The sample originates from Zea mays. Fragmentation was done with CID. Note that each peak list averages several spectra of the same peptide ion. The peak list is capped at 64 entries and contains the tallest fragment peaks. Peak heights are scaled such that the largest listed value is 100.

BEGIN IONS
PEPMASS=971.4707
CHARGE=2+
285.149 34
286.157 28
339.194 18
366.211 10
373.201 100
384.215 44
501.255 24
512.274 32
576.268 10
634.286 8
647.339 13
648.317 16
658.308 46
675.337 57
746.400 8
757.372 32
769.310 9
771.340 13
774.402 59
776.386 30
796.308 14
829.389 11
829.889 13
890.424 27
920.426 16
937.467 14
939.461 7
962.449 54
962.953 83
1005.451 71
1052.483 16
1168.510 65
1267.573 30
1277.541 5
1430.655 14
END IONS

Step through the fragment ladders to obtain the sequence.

Neutral mass 1940.927 Da (precursor m/z 971.4707, 2+).

The y-ion series, read from the C-terminus, with a start of 19.018 (water plus a proton):
y? 373.201: +354.183 = residues not identified by this step
y? 501.255: +128.054 = Q
y? 648.317: +147.062 = F
y? 776.386: +128.069 = Q
y? 890.424: +114.038 = N
y? 1005.451: +115.027 = perhaps D
y? 1168.510: +163.059 = Y
y? 1267.573: +99.063 = V
y? 1430.655: +163.082 = Y
The whole peptide (MH+) lies 511.28 above the last y ion, matching residues not identified by this step

For the b series, read from the N-terminus and start from a proton (1.007):
b? 285.149: +284.142 = a gap that fits F + H, or Q + R (order open)
b? 384.215: +99.066 = V
b? 512.274: +128.059 = Q
b? 675.337: +163.063 = Y
b? 774.402: +99.065 = V
b? 937.467: +163.065 = Y
b? 1052.483: +115.016 = perhaps D

These singly charged ions give only part of the sequence: <gap 284.142>VQYVY<gap 115.016>NQFQ<gap 354.183>.

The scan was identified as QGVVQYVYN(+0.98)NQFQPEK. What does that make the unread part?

QGV weighs 284.148, for the gap of 284.142.
N(+0.98) weighs 115.027, for the gap of 115.016.
PEK weighs 354.190, for the gap of 354.183.
The peptide's calculated mass is 1940.927 Da.

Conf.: 98%
Identified fragments:
285.149  b(3)
366.211  b(4)-H2O
373.201  y(3)
384.215  b(4)
501.255  y(4)
512.274  b(5)
634.286  y(10)++
647.339  a(6)
648.317  y(5)
658.308  b(6)-NH3
675.337  b(6)
746.400  a(7)
757.372  b(7)-NH3
771.340  y(12)-NH3++
774.402  b(7)
776.386  y(6)
829.389  y(13)++
829.889  y(13)++ isotope
890.424  y(7)
920.426  b(8)-NH3
937.467  b(8)
962.449  precursor-H2O++
962.953  precursor-NH3++
1005.451  y(8)
1052.483  b(9)
1168.510  y(9)
1267.573  y(10)
1277.541  b(11)-NH3
1430.655  y(11)